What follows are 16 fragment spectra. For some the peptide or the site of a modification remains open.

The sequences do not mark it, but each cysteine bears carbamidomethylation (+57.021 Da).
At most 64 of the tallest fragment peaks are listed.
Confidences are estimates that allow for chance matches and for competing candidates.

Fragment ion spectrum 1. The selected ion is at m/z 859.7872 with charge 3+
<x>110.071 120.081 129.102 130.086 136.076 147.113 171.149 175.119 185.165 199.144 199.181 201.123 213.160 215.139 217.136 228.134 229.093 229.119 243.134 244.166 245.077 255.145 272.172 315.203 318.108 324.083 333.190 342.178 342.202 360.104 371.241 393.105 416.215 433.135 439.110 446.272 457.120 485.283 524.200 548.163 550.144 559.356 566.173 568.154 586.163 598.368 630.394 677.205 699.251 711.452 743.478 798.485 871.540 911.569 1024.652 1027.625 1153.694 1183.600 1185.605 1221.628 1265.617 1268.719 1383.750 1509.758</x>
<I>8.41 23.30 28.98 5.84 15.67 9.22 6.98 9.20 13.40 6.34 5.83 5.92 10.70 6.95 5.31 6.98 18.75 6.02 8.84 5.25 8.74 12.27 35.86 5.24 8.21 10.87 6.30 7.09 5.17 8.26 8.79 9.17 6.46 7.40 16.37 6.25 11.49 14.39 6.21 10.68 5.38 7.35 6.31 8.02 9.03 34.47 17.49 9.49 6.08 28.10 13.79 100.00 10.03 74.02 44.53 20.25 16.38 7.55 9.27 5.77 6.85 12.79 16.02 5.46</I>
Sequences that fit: no confident match

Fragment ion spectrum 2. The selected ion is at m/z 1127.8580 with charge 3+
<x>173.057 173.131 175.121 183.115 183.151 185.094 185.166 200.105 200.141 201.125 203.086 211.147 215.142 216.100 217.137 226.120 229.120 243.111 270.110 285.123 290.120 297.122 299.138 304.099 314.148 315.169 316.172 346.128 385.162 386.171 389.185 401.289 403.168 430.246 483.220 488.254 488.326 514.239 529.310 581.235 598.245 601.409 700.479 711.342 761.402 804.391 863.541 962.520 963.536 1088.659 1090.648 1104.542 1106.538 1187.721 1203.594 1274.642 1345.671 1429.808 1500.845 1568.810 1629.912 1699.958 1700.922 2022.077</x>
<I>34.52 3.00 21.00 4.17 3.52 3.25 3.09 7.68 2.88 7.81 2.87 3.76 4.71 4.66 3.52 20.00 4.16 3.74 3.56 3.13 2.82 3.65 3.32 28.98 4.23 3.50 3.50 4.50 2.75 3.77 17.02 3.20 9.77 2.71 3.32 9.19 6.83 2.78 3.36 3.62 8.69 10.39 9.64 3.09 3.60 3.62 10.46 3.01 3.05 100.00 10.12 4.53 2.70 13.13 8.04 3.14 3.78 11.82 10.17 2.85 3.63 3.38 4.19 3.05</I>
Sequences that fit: not identified

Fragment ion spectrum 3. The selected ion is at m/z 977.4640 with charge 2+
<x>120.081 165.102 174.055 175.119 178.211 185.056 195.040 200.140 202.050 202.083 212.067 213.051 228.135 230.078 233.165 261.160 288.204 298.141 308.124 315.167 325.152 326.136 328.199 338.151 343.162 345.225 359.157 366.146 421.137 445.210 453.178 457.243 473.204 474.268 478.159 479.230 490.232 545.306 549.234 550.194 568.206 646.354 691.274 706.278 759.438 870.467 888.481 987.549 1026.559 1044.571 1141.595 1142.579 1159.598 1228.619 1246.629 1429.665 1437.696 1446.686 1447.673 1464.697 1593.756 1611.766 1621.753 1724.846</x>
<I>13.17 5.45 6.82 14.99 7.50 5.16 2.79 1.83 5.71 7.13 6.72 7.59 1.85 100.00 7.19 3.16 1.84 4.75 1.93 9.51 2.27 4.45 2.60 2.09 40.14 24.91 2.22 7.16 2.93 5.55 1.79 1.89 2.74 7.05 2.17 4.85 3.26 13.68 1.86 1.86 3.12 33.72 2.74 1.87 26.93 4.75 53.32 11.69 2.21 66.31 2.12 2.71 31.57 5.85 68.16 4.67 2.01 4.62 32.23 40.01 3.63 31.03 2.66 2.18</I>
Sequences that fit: none found

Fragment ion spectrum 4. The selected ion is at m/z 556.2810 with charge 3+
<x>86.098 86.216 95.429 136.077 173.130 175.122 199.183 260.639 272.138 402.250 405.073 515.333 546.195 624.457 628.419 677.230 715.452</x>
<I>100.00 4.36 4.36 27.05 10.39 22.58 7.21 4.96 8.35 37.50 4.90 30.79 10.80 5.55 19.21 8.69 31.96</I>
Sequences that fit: unidentified

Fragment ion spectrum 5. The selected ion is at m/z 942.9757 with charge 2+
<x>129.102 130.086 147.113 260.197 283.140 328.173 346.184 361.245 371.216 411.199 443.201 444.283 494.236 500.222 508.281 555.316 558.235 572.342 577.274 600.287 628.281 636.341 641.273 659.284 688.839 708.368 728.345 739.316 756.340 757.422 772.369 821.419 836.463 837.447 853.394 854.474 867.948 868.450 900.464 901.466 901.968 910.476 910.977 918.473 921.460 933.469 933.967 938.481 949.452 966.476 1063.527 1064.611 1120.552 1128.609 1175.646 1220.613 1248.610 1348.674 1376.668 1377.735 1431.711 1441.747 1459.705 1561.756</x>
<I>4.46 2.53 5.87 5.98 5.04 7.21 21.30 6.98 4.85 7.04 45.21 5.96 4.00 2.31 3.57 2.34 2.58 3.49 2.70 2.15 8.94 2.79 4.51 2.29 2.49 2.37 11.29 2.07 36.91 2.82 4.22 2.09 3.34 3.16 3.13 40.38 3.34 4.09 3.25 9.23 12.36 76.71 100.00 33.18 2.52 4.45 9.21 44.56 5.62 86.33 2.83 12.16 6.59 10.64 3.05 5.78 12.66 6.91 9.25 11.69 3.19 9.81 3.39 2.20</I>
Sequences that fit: unknown

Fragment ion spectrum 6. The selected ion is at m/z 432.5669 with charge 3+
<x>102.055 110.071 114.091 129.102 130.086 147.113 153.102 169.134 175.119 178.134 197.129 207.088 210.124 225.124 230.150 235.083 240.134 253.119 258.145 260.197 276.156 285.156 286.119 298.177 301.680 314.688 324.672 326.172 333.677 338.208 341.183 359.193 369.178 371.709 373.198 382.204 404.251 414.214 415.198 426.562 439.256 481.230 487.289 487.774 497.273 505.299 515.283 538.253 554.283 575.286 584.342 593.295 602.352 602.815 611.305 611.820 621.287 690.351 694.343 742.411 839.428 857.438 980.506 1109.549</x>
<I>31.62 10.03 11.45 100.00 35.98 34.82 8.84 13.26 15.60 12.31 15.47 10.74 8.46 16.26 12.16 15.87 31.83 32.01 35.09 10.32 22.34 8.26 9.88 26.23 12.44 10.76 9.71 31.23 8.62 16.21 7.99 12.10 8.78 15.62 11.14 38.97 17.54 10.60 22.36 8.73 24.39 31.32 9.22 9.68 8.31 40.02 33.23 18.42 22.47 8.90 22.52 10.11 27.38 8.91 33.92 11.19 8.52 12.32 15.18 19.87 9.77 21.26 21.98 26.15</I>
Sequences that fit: {"KEVNLSAT[Phospho]LIK": "90%", "KEVNLS[Phospho]ATLIK": "5%"}
Same sequence; the site is what is uncertain.
Elemental formula: C54H99N14O20P
Precursor mass error: -8.4 ppm
Cleavages seen: 5 of 10
Assignments for the first candidate: y1 at 147.113 | y2 at 260.197 | b2 at 258.145 | b5 at 584.342 | b7 at 742.411 | b7^2+ at 371.709 | y1-18 at 129.102 | y1-17 at 130.086 | b2-18 at 240.134 | a2 at 230.150 | immonium E at 102.055

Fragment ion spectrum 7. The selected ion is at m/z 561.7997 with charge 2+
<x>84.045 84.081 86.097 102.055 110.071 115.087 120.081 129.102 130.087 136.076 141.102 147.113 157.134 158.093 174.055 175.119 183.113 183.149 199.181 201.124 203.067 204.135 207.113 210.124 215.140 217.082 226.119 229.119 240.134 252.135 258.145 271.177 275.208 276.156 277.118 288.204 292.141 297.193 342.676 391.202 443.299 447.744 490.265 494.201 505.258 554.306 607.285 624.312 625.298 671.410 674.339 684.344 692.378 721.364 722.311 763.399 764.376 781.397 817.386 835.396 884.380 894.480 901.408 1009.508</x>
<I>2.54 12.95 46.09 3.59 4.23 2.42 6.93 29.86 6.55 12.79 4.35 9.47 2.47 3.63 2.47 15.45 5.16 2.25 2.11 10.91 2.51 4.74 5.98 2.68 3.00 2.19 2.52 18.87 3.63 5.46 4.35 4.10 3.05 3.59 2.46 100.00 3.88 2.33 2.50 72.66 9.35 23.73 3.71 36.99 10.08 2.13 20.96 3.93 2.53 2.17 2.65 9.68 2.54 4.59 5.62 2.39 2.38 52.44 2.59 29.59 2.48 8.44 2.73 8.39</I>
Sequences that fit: {"LDKPT[Phospho]ISIR": "80%", "LDKPTIS[Phospho]IR": "20%"}
Same sequence; the site is what is uncertain.
Assignments for the first candidate: y1 at 175.119 | y2 at 288.204 | y7 at 894.480 | y7^2+ at 447.744 | y8 at 1009.508 | y8^2+ at 505.258 | b2 at 229.119 | b7 at 835.396 | y1-17 at 158.093 | y2-17 at 271.177 | b7-18 at 817.386 | a2 at 201.124 | immonium K-17 at 84.081 | immonium L/I at 86.097

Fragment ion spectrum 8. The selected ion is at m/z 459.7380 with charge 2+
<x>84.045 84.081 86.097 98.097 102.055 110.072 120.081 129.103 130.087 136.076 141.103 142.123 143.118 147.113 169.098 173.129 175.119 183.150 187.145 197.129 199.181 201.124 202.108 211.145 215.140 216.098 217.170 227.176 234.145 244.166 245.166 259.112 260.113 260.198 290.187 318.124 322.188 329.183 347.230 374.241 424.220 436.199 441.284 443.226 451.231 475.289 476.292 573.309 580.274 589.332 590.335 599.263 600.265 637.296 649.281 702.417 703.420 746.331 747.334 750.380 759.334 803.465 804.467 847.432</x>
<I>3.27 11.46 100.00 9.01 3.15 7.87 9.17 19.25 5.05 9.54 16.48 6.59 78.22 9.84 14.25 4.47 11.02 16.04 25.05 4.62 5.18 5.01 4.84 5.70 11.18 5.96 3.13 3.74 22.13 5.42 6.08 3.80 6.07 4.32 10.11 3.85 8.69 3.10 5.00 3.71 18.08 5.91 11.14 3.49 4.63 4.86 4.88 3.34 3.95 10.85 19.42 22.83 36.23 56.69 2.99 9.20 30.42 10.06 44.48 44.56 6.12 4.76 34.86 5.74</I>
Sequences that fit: {"KSY[Phospho]IISK": "80%", "KS[Phospho]YIISK": "20%"}
Same sequence; the site is what is uncertain.
Assignments for the first candidate: y1 at 147.113 | y2 at 234.145 | y3 at 347.230 | y1-18 at 129.103 | y1-17 at 130.087 | precursor-17^2+ at 451.231 | immonium K-17 at 84.081 | immonium L/I at 86.097 | immonium Y at 136.076

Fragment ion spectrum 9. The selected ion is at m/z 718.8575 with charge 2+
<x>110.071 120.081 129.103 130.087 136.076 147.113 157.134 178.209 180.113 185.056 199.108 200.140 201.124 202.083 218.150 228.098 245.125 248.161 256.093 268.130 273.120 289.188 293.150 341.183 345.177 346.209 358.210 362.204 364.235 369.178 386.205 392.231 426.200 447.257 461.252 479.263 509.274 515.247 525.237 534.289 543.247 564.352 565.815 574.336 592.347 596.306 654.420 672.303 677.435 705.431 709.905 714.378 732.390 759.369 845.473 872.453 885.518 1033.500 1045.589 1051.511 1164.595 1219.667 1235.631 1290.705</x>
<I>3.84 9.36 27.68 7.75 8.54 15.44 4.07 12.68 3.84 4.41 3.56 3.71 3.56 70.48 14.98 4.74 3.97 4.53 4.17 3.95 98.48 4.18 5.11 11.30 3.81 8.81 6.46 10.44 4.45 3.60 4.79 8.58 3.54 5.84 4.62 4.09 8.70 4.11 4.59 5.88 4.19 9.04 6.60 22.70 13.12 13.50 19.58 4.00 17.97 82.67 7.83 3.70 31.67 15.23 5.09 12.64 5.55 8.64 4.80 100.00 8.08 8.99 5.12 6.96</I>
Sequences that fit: none found

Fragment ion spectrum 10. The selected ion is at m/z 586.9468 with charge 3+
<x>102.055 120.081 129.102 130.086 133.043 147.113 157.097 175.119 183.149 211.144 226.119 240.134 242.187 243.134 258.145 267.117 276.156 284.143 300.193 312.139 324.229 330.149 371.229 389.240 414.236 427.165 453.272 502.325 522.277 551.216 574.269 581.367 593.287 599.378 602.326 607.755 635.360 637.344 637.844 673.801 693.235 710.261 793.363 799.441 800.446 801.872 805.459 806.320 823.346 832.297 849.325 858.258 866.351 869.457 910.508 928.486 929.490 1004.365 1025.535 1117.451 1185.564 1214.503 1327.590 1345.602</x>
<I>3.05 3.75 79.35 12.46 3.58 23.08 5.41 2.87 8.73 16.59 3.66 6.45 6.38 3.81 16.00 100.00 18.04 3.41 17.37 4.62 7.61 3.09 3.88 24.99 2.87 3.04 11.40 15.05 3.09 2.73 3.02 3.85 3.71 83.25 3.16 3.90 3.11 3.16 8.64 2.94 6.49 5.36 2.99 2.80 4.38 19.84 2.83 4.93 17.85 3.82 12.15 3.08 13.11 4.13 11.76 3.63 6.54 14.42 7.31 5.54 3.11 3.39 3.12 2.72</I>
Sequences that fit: {"[Acetyl]-IIYLSKS[Phospho]Y[Phospho]SLLEK": "30%", "[Acetyl]-IIYLSKSY[Phospho]S[Phospho]LLEK": "20%", "[Acetyl]-IIYLSKS[Phospho]YS[Phospho]LLEK": "20%", "[Acetyl]-IIYLS[Phospho]KS[Phospho]YSLLEK": "15%", "something else": "15%"}
Same sequence; the site is what is uncertain.
Assignments for the first candidate: y1 at 147.113 | y2 at 276.156 | y3 at 389.240 | y4 at 502.325 | y9 at 1214.503 | y9^2+ at 607.755 | y10 at 1327.590 | y1-18 at 129.102 | y1-17 at 130.086 | y2-18 at 258.145 | y3-18 at 371.229 | y12-18^2+ at 793.363 | b3-18 at 414.236 | immonium E at 102.055

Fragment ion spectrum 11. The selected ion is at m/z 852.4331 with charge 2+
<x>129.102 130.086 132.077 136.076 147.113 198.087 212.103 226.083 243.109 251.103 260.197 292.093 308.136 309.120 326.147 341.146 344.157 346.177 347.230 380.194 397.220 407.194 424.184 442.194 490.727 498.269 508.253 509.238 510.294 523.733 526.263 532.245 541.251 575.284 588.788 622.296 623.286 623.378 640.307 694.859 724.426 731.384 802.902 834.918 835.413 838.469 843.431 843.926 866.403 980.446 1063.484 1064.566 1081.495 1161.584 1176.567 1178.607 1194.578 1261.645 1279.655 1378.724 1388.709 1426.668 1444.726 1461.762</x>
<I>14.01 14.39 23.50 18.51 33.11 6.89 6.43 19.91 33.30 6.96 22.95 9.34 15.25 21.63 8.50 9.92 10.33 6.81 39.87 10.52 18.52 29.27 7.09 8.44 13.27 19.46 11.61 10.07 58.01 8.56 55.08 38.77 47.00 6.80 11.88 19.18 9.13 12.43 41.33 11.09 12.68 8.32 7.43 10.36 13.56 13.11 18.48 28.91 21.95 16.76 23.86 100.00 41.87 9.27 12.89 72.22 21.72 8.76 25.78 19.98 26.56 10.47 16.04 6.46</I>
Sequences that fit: no reliable match

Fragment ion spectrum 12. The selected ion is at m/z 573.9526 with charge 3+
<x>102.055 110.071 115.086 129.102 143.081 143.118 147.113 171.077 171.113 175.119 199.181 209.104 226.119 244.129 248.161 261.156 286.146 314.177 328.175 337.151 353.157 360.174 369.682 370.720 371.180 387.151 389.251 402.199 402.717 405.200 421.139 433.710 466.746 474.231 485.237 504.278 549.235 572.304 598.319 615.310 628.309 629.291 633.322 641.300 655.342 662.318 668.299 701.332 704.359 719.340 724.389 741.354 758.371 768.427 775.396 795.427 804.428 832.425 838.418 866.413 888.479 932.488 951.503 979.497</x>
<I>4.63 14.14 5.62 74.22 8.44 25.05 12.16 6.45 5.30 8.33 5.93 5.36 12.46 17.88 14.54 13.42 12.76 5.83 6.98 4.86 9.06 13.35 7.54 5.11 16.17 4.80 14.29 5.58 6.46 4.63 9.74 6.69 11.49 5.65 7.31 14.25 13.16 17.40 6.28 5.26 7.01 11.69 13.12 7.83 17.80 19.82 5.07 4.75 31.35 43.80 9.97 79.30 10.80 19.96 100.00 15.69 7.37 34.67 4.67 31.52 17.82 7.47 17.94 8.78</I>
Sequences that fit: no reliable match

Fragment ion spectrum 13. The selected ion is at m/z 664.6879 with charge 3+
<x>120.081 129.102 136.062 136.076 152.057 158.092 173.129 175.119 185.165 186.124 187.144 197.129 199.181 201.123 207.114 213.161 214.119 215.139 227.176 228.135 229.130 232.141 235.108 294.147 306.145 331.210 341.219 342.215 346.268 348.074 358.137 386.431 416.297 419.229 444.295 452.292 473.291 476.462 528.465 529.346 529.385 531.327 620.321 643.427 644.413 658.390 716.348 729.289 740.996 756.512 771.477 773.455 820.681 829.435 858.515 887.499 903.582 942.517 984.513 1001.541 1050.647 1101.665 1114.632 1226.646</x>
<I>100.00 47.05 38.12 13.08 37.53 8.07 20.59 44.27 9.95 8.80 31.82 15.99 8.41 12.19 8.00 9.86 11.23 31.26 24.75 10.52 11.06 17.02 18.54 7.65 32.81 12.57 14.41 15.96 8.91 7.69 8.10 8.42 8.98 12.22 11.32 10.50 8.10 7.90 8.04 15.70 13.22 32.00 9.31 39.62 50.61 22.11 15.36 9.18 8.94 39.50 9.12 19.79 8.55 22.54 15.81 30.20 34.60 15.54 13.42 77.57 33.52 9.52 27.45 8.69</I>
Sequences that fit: {"[Acetyl]-GDLVRLT[Phospho]INNEISIVGR isolated at M+1": "99%"}
Elemental formula: C82H144N25O30P
Cleavages seen: 10 of 16
Assignments: y1 at 175.119 | y2 at 232.141 | y3 at 331.210 | y4 at 444.295 | y5 at 531.327 | y6 at 644.413 | y7 at 773.455 | y8 at 887.499 | y9 at 1001.541 | y10 at 1114.632 | y1-17 at 158.092 | y9-17 at 984.513 | int. NNE at 358.137

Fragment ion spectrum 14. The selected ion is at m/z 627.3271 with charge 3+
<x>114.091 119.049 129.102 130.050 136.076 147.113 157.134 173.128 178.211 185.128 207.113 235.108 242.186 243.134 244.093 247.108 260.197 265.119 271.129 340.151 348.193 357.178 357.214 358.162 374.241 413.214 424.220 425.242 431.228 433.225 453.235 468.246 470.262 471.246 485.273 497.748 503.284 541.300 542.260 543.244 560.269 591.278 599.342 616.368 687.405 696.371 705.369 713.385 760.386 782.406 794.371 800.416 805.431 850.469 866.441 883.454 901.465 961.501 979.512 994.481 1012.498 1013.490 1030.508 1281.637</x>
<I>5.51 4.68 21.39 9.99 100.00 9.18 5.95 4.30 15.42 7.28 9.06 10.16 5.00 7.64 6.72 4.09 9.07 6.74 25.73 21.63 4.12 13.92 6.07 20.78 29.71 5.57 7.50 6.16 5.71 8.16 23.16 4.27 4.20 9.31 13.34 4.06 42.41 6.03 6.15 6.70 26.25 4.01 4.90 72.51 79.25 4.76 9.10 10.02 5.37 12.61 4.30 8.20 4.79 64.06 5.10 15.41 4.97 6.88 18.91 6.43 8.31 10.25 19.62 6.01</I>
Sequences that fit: {"[Acetyl]-N[Deamidated]LKVTKQLN[Deamidated]T[Phospho]IDQIK": "75%", "[Acetyl]-N[Deamidated]LKVT[Phospho]KQLN[Deamidated]TIDQIK": "5%", "something else": "20%"}
Same sequence; the site is what is uncertain.
Assignments for the first candidate: y1 at 147.113 | y2 at 260.197 | y4 at 503.284 | y5 at 616.368 | y10 at 1281.637 | y13^2+ at 805.431 | b2 at 271.129 | b5 at 599.342 | y1-18 at 129.102 | y2-18 at 242.186 | y4-18 at 485.273 | a1 at 130.050 | a2 at 243.134 | int. QLN[Deamidated] at 357.178 | int. IDQI at 470.262

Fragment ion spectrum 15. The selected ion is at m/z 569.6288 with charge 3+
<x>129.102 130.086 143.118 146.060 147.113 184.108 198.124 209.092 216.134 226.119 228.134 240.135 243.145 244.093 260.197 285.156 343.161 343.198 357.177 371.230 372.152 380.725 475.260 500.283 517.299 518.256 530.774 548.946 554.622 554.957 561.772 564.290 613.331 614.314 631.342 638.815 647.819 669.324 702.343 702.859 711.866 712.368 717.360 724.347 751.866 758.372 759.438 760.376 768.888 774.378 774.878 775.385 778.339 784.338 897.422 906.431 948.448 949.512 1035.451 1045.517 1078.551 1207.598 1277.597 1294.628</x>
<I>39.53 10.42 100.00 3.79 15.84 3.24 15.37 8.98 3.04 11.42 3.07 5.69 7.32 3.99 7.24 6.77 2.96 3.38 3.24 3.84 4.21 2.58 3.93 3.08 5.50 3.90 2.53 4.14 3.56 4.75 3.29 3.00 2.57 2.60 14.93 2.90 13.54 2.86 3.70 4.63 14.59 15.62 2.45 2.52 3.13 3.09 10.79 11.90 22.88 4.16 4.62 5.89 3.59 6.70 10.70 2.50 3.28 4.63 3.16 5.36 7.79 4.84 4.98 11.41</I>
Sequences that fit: {"[Acetyl]-KQ[Deamidated]LSNTIY[Phospho]KTFLK": "98%"}
Elemental formula: C76H124N17O25P
Precursor mass error: -2.7 ppm
Cleavages seen: 6 of 12
Assignments: y1 at 147.113 | y2 at 260.197 | y9 at 1207.598 | y10 at 1294.628 | y10^2+ at 647.819 | y12^2+ at 768.888 | b5 at 614.314 | b11^2+ at 724.347 | y1-18 at 129.102 | y1-17 at 130.086 | y10-18^2+ at 638.815 | y12-17^2+ at 760.376 | a1 at 143.118

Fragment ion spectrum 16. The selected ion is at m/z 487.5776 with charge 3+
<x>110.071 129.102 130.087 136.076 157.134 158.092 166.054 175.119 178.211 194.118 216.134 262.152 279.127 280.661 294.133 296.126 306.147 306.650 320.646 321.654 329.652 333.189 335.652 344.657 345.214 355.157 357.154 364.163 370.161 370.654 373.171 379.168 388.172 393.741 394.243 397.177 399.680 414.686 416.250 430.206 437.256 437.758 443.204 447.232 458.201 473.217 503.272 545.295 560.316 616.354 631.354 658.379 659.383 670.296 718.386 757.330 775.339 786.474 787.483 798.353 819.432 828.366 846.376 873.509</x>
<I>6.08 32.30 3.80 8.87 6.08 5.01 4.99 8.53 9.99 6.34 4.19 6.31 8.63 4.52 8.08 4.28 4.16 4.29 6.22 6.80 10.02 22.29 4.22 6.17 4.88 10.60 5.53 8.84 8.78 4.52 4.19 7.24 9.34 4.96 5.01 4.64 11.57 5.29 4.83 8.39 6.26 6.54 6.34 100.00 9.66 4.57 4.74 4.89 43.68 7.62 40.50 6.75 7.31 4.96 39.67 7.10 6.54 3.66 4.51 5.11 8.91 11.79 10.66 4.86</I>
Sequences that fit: unidentified

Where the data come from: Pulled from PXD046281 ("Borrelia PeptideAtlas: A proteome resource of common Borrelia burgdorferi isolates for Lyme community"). Derived from Borreliella burgdorferi. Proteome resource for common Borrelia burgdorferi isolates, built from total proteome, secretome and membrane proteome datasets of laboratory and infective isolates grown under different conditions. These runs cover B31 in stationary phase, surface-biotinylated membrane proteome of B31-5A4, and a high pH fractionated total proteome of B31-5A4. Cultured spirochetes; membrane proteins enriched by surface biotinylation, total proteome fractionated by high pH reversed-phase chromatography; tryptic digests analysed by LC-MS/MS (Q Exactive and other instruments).